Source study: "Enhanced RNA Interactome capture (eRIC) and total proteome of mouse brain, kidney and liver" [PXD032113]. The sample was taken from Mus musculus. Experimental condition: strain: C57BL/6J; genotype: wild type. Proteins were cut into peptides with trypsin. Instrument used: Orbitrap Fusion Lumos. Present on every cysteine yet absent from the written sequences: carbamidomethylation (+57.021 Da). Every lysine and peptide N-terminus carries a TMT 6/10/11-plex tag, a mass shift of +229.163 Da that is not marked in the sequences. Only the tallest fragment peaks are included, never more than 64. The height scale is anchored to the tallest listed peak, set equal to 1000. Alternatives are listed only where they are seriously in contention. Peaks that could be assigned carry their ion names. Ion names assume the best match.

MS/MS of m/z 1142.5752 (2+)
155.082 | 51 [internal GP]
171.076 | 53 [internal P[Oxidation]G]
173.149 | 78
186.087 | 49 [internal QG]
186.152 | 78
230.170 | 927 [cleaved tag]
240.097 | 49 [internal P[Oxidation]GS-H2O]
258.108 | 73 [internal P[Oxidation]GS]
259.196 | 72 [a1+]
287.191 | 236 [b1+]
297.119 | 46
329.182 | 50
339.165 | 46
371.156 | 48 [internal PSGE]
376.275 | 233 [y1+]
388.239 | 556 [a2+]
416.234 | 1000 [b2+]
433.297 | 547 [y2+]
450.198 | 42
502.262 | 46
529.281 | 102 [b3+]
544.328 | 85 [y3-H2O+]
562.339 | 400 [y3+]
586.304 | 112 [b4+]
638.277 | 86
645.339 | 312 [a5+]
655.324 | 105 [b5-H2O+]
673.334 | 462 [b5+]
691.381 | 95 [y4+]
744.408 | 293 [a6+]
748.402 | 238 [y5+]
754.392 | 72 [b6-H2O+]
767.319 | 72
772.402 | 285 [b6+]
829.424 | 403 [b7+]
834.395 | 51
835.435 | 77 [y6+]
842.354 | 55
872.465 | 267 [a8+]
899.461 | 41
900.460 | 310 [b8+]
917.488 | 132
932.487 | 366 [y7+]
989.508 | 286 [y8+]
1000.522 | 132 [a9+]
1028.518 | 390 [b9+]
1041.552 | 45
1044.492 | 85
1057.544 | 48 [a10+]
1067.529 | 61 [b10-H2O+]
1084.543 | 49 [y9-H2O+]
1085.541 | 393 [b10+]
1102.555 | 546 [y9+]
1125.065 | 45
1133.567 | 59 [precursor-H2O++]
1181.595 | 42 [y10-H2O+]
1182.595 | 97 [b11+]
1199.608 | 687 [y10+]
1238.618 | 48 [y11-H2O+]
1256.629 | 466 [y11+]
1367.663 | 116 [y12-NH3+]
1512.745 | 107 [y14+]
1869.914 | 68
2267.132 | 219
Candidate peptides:
* GEP[Oxidation]GSVGAQGPP[Oxidation]GPSGEEGK, probable
Mods: oxidation on P3 and oxidation on P12
Chemical formula: C90[13C]8H156N24[15N]2O36
Theoretical neutral mass: 2283.1385 Da
Precursor mass error: -1.1 ppm
Bond coverage: 19 of 19
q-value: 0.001
Source protein: Collagen alpha-2(I) chain (Col1a2, Q01149)
Neutral mass: 2283.136 Da
Order not fixed by the main ion series: none